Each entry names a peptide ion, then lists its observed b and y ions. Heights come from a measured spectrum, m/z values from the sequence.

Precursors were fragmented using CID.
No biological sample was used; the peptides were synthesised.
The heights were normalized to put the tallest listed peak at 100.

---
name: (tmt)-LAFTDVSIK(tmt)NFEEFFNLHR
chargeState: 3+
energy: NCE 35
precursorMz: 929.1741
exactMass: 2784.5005
ms2:
  312.178: 4  # y2
  343.254: 9  # b1
  343.690: 2  # y5(2+)
  414.291: 11  # b2
  425.262: 4  # y3
  481.746: 2  # y7(2+)
  539.305: 4  # y4
  546.267: 5  # y8(2+)
  561.360: 6  # b3
  619.801: 2  # y9(2+)
  662.407: 5  # b4
  676.823: 5  # y10(2+)
  686.373: 6  # y5
  717.442: 15  # b9(2+)
  774.464: 17  # b10(2+)
  777.434: 46  # b5
  833.442: 18  # y6
  847.998: 11  # b11(2+)
  855.452: 20  # y11(2+)
  876.503: 22  # b6
  912.519: 100  # b12(2+)
  955.510: 6  # y13(2+)
  962.484: 15  # y7
  963.535: 9  # b7
  977.040: 18  # b13(2+)
  1005.044: 65  # y14(2+)
  1050.574: 10  # b14(2+)
  1062.557: 6  # y15(2+)
  1076.619: 4  # b8
  1091.527: 7  # y8
  1113.081: 6  # y16(2+)
  1124.109: 2  # b15(2+)
  1181.130: 22  # b16(2+)
  1186.615: 7  # y17(2+)
  1222.134: 30  # y18(2+)
  1237.672: 24  # b17(2+)
  1238.595: 17  # y9
  1306.202: 30  # b18(2+)
  1352.638: 9  # y10

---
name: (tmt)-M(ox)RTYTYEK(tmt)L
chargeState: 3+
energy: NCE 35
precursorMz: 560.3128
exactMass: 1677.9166
ms2:
  245.184: 3  # y2(2+)
  267.157: 4  # b2(2+)
  309.705: 4  # y3(2+)
  317.681: 8  # b3(2+)
  377.206: 7  # b1
  391.237: 4  # y4(2+)
  399.212: 3  # b4(2+)
  441.760: 1  # y5(2+)
  449.736: 8  # b5(2+)
  489.360: 62  # y2
  523.292: 29  # y6(2+)
  533.307: 100  # b2
  595.789: 33  # b7(2+)
  618.402: 38  # y3
  651.866: 20  # y8(2+)
  774.418: 4  # b8(2+)
  781.466: 38  # y4
  882.513: 13  # y5
  1045.577: 9  # y6
  1146.624: 5  # y7

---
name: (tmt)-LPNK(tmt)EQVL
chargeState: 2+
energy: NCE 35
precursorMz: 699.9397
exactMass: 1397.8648
ms2:
  231.170: 3  # y2
  343.254: 36  # b1
  456.308: 5  # b4(2+)
  520.829: 27  # b5(2+)
  528.816: 15  # y7(2+)
  554.350: 2  # b3
  584.858: 67  # b6(2+)
  634.392: 100  # b7(2+)
  845.529: 2  # y5
  959.572: 2  # y6
  1040.651: 3  # b5
  1056.625: 79  # y7

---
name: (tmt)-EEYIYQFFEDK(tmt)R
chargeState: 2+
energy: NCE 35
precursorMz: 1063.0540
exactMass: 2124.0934
ms2:
  359.213: 5  # b1
  488.255: 15  # b2
  532.377: 95  # y2
  647.404: 12  # y3
  651.319: 21  # b3
  681.356: 2  # y8(2+)
  737.898: 2  # y9(2+)
  764.403: 86  # b4
  776.446: 3  # y4
  819.430: 9  # y10(2+)
  883.951: 17  # y11(2+)
  923.515: 8  # y5
  927.466: 23  # b5
  975.998: 10  # b11(2+)
  1055.525: 9  # b6
  1070.583: 7  # y6
  1198.642: 11  # y7
  1202.593: 9  # b7
  1349.661: 8  # b8
  1361.705: 23  # y8
  1474.789: 9  # y9
  1478.704: 16  # b9
  1593.731: 100  # b10
  1637.853: 12  # y10
  1766.895: 8  # y11
  1950.989: 10  # b11

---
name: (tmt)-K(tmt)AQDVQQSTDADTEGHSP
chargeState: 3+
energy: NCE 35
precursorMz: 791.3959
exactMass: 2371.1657
ms2:
  393.766: 6  # b3(2+)
  451.279: 75  # b4(2+)
  500.813: 12  # b5(2+)
  564.843: 25  # b6(2+)
  627.273: 12  # y6
  628.872: 44  # b7(2+)
  658.465: 12  # b2
  672.388: 25  # b8(2+)
  686.784: 12  # y13(2+)
  722.912: 25  # b9(2+)
  736.318: 6  # y14(2+)
  742.300: 25  # y7
  780.425: 37  # b10(2+)
  813.337: 6  # y8
  815.944: 25  # b11(2+)
  873.457: 100  # b12(2+)
  923.981: 12  # b13(2+)
  988.502: 56  # b14(2+)
  1000.619: 6  # b5
  1017.013: 87  # b15(2+)
  1085.542: 19  # b16(2+)
  1128.678: 12  # b6

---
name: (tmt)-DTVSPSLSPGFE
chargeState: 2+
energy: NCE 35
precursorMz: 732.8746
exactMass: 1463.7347
ms2:
  295.129: 4  # y2
  345.197: 2  # b1
  449.203: 70  # y4
  536.235: 34  # y5
  545.313: 7  # b3
  632.345: 12  # b4
  649.319: 2  # y6
  816.430: 3  # b6
  833.404: 10  # y8
  920.436: 7  # y9
  929.514: 45  # b7
  1016.546: 100  # b8
  1120.552: 1  # y11
  1170.620: 2  # b10

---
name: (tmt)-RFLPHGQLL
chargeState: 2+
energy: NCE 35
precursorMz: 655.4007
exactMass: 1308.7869
ms2:
  245.186: 1  # y2
  386.271: 4  # b1
  440.771: 15  # b5(2+)
  469.282: 9  # b6(2+)
  533.340: 100  # b2
  567.325: 9  # y5
  589.853: 55  # b8(2+)
  664.378: 9  # y6
  743.477: 2  # b4
  777.462: 2  # y7
  880.535: 8  # b5
  924.530: 2  # y8
  937.557: 4  # b6

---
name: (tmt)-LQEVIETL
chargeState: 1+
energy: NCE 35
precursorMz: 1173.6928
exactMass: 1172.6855
ms2:
  343.254: 3  # b1
  471.313: 12  # b2
  600.355: 51  # b3
  699.424: 70  # b4
  812.508: 65  # b5
  831.446: 2  # y7
  941.551: 100  # b6
  1042.598: 59  # b7

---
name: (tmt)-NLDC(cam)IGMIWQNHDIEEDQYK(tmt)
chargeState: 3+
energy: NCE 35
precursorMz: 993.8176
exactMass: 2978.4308
ms2:
  344.213: 7  # b1
  376.276: 53  # y1
  457.297: 13  # b2
  539.339: 27  # y2
  572.324: 53  # b3
  667.398: 73  # y3
  703.344: 27  # y9(2+)
  732.355: 20  # b4
  760.365: 20  # y10(2+)
  782.425: 40  # y4
  824.394: 20  # y11(2+)
  845.439: 27  # b5
  856.416: 53  # b12(2+)
  902.460: 53  # b6
  911.467: 73  # y5
  913.929: 80  # b13(2+)
  917.434: 60  # y12(2+)
  970.471: 87  # b14(2+)
  973.976: 13  # y13(2+)
  1033.501: 80  # b7
  1034.993: 67  # b15(2+)
  1039.496: 13  # y14(2+)
  1040.510: 80  # y6
  1068.007: 20  # y15(2+)
  1099.514: 40  # b16(2+)
  1124.549: 7  # y16(2+)
  1146.585: 100  # b8
  1153.594: 73  # y7
  1157.027: 47  # b17(2+)
  1204.564: 40  # y17(2+)
  1221.057: 13  # b18(2+)
  1262.078: 13  # y18(2+)
  1268.621: 73  # y8
  1302.589: 27  # b19(2+)
  1318.620: 13  # y19(2+)
  1332.664: 27  # b9
  1405.680: 20  # y9
  1460.723: 27  # b10
  1519.723: 20  # y10
  1574.766: 20  # b11
  1833.860: 13  # y12

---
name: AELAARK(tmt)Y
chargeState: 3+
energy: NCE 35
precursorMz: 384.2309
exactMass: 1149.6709
ms2:
  182.081: 2  # y1
  201.087: 14  # b2
  306.677: 2  # b6(2+)
  314.171: 3  # b3
  348.224: 2  # y3(2+)
  419.261: 14  # y5(2+)
  475.803: 100  # y6(2+)
  485.306: 2  # b7(2+)
  539.339: 1  # y2
  540.324: 4  # y7(2+)

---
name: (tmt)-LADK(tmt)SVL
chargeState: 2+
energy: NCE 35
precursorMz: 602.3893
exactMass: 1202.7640
ms2:
  231.170: 2  # y2
  343.254: 18  # b1
  414.291: 10  # b2
  431.266: 2  # y6(2+)
  443.792: 18  # b4(2+)
  487.308: 52  # b5(2+)
  529.318: 86  # b3
  536.842: 100  # b6(2+)
  675.460: 83  # y4
  790.487: 13  # y5
  861.524: 31  # y6
  886.576: 1  # b4
  973.608: 1  # b5